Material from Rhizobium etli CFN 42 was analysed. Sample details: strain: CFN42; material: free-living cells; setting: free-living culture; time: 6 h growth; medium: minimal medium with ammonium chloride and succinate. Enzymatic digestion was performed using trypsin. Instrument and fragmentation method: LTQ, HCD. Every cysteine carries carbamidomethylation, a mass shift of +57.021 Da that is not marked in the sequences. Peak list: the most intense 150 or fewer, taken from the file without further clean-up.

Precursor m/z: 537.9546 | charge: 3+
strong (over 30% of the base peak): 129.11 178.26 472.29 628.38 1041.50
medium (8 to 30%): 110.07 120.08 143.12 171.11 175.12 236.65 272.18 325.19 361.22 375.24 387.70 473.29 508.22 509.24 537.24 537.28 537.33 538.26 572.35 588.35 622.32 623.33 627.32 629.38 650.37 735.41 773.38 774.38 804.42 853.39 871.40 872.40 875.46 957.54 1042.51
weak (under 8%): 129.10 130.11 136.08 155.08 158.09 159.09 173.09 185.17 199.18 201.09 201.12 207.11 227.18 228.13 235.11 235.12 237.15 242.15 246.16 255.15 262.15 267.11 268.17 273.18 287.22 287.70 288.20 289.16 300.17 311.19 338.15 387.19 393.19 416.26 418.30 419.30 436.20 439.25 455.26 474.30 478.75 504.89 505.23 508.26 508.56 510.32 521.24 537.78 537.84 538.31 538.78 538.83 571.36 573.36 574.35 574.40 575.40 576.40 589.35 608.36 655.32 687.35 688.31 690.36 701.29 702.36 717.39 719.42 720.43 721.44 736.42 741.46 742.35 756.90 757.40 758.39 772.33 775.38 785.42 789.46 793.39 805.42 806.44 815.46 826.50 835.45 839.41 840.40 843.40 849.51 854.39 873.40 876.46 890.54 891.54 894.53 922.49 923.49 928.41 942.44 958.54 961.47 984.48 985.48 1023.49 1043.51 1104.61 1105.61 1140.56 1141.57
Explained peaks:
y1	175.12
y2	288.20
y3	375.24
y4	472.29
y4(2+)	236.65
y5	571.36
y6	628.38
y7	741.46
y9	957.54
y10	1104.61
y14(2+)	756.90
b2	171.11
b3	242.15
b6	655.32
b7	742.35
b8	871.40
b8(2+)	436.20
b9	984.48
b10	1041.50
b11	1140.56
y1-NH3	158.09
y4-NH3	455.26
y4-NH3(2+)	228.13
b8-H2O	853.39
b10-H2O	1023.49
a2	143.12
a8	843.40
AE-CO internal	173.09
AE internal	201.09
SL internal	201.12
FS-CO internal	207.11
FS internal	235.11
EH internal	267.11
AEH internal	338.15
imm(H)	110.07
imm(F)	120.08
y4(2+) 13C	237.15
y4 13C	473.29
y6 13C	629.38
y14(2+) 13C	757.40
b8-H2O 13C	854.39
b8 13C	872.40
b8 13C2	873.40
y9 13C	958.54
b9 13C	985.48
b10 13C	1042.51
b10 13C2	1043.51
y10 13C	1105.61
b11 13C	1141.57
Rank 1: VAAEHFSEIGVPSLR
Conf.: 0.99
Mods: none
Elemental formula: C72H114N20O22
Calculated mass: 1610.8417 Da
Precursor mass error: +0.2 ppm
Bonds covered: 13 of 14
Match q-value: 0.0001
Order not fixed by the main ion series: E4-H5